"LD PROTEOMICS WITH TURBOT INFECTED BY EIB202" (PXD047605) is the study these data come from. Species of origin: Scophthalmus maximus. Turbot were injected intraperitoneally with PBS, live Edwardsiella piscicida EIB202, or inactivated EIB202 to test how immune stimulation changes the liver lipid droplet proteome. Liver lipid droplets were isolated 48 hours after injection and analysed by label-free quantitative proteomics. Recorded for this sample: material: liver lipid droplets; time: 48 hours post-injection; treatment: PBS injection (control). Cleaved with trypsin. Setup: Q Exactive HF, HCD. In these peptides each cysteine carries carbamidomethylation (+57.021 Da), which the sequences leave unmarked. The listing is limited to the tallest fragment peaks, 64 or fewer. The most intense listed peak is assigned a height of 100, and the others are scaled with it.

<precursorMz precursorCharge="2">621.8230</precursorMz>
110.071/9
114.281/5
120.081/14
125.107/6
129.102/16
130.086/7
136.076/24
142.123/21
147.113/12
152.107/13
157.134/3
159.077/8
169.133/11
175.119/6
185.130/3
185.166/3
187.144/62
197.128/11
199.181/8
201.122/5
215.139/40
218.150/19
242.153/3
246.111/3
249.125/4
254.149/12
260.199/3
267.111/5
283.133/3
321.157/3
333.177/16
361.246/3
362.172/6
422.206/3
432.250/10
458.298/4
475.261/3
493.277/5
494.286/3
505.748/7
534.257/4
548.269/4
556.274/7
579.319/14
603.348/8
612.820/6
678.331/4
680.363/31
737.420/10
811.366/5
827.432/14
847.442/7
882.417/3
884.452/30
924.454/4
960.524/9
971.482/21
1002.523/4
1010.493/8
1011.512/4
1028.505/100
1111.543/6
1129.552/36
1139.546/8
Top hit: LTGSGFTFVDAK, 99%
Chemical formula: C57H87N13O18
Precursor mass error: +1.8 ppm
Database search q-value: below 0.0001
Peak labels:
110.071/9 "n/a"
114.281/5 "n/a"
120.081/14 "F immonium"
125.107/6 "n/a"
129.102/16 "y1-H2O"
130.086/7 "y1-NH3"
136.076/24 "n/a"
142.123/21 "n/a"
147.113/12 "y1"
152.107/13 "n/a"
157.134/3 "n/a"
159.077/8 "TG internal"
169.133/11 "n/a"
175.119/6 "n/a"
185.130/3 "n/a"
185.166/3 "n/a"
187.144/62 "a2"
197.128/11 "b2-H2O"
199.181/8 "n/a"
201.122/5 "y2-NH3"
215.139/40 "b2"
218.150/19 "y2"
242.153/3 "n/a"
246.111/3 "TGS internal"
249.125/4 "FT internal"
254.149/12 "b3-H2O"
260.199/3 "n/a"
267.111/5 "n/a"
283.133/3 "n/a"
321.157/3 "n/a"
333.177/16 "y3"
361.246/3 "n/a"
362.172/6 "FVD internal"
422.206/3 "n/a"
432.250/10 "y4"
458.298/4 "n/a"
475.261/3 "n/a"
493.277/5 "n/a"
494.286/3 "n/a"
505.748/7 "y10-H2O(2+)"
534.257/4 "n/a"
548.269/4 "n/a"
556.274/7 "y11-H2O(2+)"
579.319/14 "y5"
603.348/8 "n/a"
612.820/6 "parent-H2O(2+)"
678.331/4 "n/a"
680.363/31 "y6"
737.420/10 "n/a"
811.366/5 "n/a"
827.432/14 "y7"
847.442/7 "n/a"
882.417/3 "n/a"
884.452/30 "y8"
924.454/4 "n/a"
960.524/9 "n/a"
971.482/21 "y9"
1002.523/4 "n/a"
1010.493/8 "y10-H2O"
1011.512/4 "n/a"
1028.505/100 "y10"
1111.543/6 "y11-H2O"
1129.552/36 "y11"
1139.546/8 "n/a"